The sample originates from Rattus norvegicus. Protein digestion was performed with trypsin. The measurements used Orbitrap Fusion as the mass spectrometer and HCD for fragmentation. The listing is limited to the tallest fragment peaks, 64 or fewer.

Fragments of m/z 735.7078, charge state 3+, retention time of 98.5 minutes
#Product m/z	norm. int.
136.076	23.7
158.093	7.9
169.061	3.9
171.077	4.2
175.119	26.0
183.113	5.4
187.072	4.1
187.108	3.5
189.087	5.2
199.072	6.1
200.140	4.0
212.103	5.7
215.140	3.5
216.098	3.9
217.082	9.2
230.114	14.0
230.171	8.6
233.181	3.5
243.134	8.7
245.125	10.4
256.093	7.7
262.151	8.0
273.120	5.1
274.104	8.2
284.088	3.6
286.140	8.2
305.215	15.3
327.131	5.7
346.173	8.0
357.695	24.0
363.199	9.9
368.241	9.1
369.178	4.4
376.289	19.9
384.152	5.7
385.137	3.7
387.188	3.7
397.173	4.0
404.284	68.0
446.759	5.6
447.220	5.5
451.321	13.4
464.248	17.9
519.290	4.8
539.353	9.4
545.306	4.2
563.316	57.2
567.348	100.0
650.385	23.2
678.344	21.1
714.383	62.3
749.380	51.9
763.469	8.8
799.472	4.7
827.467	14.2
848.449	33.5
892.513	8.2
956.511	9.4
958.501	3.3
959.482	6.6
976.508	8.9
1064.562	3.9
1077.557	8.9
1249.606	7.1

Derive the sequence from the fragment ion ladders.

The 3+ precursor at m/z 735.7078 corresponds to a neutral mass of 2204.102 Da.

Start at 19.018 (water plus a proton) and follow the y series from the C-terminus:
y1 175.119: +156.101 = R
y2 262.151: +87.032 = S
y3 363.199: +101.048 = T
y4 464.248: +101.049 = T
y5 563.316: +99.068 = V
y6 678.344: +115.028 = D
y7 749.380: +71.036 = A
y8 848.449: +99.069 = V
y9 976.508: +128.059 = Q
y10 1077.557: +101.049 = T
y12 1249.606: +172.049 = a gap, perhaps D + G
The gap from the last y ion to the whole peptide (MH+) is 955.50, which corresponds to an open gap

b ions in order from the N-terminus, measured from a proton (1.007):
b1 404.284: +403.277 = V with the terminal +304.21
b2 567.348: +163.064 = Y
b3 714.383: +147.035 = M(+15.99)
b4 827.467: +113.084 = L/I
b5 956.511: +129.044 = E

Combined: [TMTpro]-VYM[Oxidation]LE<gap 172.049>TQVADVTTSR. These steps give only the mass of each gap. I and L are not distinguished.

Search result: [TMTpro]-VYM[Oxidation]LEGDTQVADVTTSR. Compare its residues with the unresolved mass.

GD weighs 172.048, for the gap of 172.049.
Whole peptide: calculated 2204.096 Da, measured 2204.102.

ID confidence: near certain, 99%
Peak labels: 136.076 -> Y immonium | 158.093 -> y1-NH3 | 169.061 -> internal EG-H2O | 171.077 -> internal TS-H2O | 175.119 -> y1 | 187.072 -> internal EG | 189.087 -> internal TS | 199.072 -> internal DT-H2O | 212.103 -> internal TQ-H2O | 215.140 -> internal LE-CO | 217.082 -> internal DT | 230.114 -> internal TQ | 243.134 -> internal LE | 245.125 -> y2-NH3 | 256.093 -> internal GDT-H2O | 262.151 -> y2 | 274.104 -> internal GDT | 286.140 -> internal VAD | 305.215 -> whole tag | 346.173 -> y3-NH3 | 363.199 -> y3 | 376.289 -> a1 | 387.188 -> internal ADVT | 404.284 -> b1 | 447.220 -> y4-NH3 | 464.248 -> y4 | 539.353 -> a2 | 545.306 -> y5-H2O | 563.316 -> y5 | 567.348 -> b2 | 650.385 -> b3-CH4SO | 678.344 -> y6 | 714.383 -> b3 | 749.380 -> y7 | 763.469 -> b4-CH4SO | 799.472 -> a4 | 827.467 -> b4 | 848.449 -> y8 | 892.513 -> b5-CH4SO | 956.511 -> b5 | 958.501 -> y9-H2O | 959.482 -> y9-NH3 | 976.508 -> y9 | 1064.562 -> b7-CH4SO | 1077.557 -> y10 | 1249.606 -> y12